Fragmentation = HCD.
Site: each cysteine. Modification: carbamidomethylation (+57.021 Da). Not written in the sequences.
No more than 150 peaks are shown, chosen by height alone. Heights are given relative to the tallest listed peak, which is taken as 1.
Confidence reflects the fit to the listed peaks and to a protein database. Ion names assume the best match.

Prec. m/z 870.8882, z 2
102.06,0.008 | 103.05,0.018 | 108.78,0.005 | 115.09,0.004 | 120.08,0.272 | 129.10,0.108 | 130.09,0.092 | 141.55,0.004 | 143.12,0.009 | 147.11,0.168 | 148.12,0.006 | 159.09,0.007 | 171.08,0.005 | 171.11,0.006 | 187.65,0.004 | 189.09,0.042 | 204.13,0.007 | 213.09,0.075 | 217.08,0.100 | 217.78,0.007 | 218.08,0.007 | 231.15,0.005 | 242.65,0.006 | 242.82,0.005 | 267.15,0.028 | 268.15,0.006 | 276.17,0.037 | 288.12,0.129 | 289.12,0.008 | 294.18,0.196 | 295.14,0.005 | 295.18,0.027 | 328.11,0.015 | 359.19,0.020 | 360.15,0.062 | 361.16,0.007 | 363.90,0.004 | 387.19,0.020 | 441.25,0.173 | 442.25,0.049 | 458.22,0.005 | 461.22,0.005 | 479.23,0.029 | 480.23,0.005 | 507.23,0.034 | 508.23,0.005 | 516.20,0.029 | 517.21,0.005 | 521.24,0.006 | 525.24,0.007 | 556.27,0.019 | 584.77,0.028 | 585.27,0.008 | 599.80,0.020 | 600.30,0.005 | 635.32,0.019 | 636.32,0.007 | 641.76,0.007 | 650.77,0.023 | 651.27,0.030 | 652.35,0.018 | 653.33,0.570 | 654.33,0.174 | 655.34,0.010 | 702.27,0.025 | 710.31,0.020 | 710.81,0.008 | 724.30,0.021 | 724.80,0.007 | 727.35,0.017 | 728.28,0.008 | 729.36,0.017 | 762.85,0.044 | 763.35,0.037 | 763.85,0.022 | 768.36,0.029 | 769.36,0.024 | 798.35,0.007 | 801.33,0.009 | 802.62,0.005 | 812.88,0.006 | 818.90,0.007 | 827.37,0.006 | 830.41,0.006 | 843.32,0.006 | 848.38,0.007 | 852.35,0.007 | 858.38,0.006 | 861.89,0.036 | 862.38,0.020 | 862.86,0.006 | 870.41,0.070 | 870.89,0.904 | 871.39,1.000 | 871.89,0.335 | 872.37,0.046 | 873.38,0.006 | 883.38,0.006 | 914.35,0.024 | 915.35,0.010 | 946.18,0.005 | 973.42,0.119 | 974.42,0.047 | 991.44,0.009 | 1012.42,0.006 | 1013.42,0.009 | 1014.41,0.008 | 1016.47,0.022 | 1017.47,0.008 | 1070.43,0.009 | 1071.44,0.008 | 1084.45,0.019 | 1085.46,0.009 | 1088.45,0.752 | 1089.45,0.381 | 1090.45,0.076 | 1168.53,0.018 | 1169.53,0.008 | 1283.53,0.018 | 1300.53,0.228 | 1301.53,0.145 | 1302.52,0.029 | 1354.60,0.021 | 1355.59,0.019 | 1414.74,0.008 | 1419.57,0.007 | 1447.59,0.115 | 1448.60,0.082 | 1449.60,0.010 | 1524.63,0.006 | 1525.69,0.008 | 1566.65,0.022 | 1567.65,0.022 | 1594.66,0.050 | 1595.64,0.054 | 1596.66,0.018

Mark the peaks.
[(147.11, "y1"), (294.18, "y2"), (441.25, "y3"), (556.27, "y4"), (653.33, "y5"), (768.36, "y6"), (883.38, "y7"), (1012.42, "y8"), (1168.53, "y9"), (584.77, "y9++"), (762.85, "y13++"), (827.37, "y14++"), (217.08, "b2"), (288.12, "b3"), (387.19, "b4"), (458.22, "b5"), (729.36, "b7"), (973.42, "b9"), (1088.45, "b10"), (1300.53, "b12"), (650.77, "b12++"), (1447.59, "b13"), (724.30, "b13++"), (1594.66, "b14"), (129.10, "y1-H2O"), (130.09, "y1-NH3"), (276.17, "y2-H2O"), (1070.43, "b10-H2O"), (641.76, "b12-H2O++"), (189.09, "a2"), (359.19, "a4"), (861.89, "parent-H2O++"), (870.89, "parent++"), (143.12, "int(AV-CO)"), (171.11, "int(AV)"), (213.09, "int(DP)"), (267.15, "int(FF-CO)"), (295.14, "int(FF)"), (328.11, "int(DDP)"), (360.15, "int(PN(+0.98)F)"), (507.23, "int(PN(+0.98)FF)"), (516.20, "int(DRED)"), (102.06, "imm E"), (120.08, "imm F"), (148.12, "y1 13C"), (218.08, "b2 13C"), (268.15, "int(FF-CO) 13C"), (289.12, "b3 13C"), (295.18, "y2 13C"), (361.16, "int(PN(+0.98)F) 13C"), (442.25, "y3 13C"), (508.23, "int(PN(+0.98)FF) 13C"), (517.21, "int(DRED) 13C"), (585.27, "y9++ 13C"), (651.27, "b12++ 13C"), (654.33, "y5 13C"), (655.34, "y5 13C2"), (724.80, "b13++ 13C"), (763.35, "y13++ 13C"), (763.85, "y13++ 13C2"), (769.36, "y6 13C"), (862.38, "parent-H2O++ 13C"), (871.39, "parent++ 13C"), (871.89, "parent++ 13C2"), (974.42, "b9 13C"), (1071.44, "b10-H2O 13C"), (1089.45, "b10 13C"), (1090.45, "b10 13C2"), (1169.53, "y9 13C"), (1301.53, "b12 13C"), (1302.52, "b12 13C2"), (1448.60, "b13 13C"), (1449.60, "b13 13C2")]

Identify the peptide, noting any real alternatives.
SEAVADREDDPN(+0.98)FFK, probability 0.99

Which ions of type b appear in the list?
b2, b3, b4, b5, b7, b9, b10, b12, b13 and b14.

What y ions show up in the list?
y1, y2, y3, y4, y5, y6, y7, y8, y9, y13 and y14.

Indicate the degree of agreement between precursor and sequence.
Calc. m/z 870.8892, error -1.2 ppm.